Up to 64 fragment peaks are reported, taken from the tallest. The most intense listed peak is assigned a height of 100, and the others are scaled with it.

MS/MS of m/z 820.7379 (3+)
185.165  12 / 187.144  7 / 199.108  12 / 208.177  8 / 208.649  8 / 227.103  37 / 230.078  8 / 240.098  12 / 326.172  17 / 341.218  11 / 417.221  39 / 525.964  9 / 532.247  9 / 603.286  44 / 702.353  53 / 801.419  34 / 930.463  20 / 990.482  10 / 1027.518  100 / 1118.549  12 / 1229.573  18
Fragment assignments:
417.221 → y3 +QNR
532.247 → y4 +D
603.286 → y5 +A
702.353 → y6 +V
801.419 → y7 +V
930.463 → y8 +E
1027.518 → y9 +P
1229.573 → y11 +SD
990.482 → b8
1118.549 → b9 +Q
227.103 → b2-NH3
326.172 → internal-PEV
Potential peptides: {"DKFQTIEQQLSDPEVVADQNR": "very high, 99%"}
Calculated monoisotopic mass: 2459.1928 Da | Mass error: -0.4 ppm | Intensity explained: 82% | Taxon: Chlorobaculum tepidum | Order taken from the database: D1-Q8, S11-D12, Q19-R21

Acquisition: Species: Chlorobaculum tepidum TLS. Sample conditions: material: extracellular sulfur globules; time: 40 hours post incubation. Peptides were generated by digestion with trypsin. The spectra were recorded with HCD fragmentation.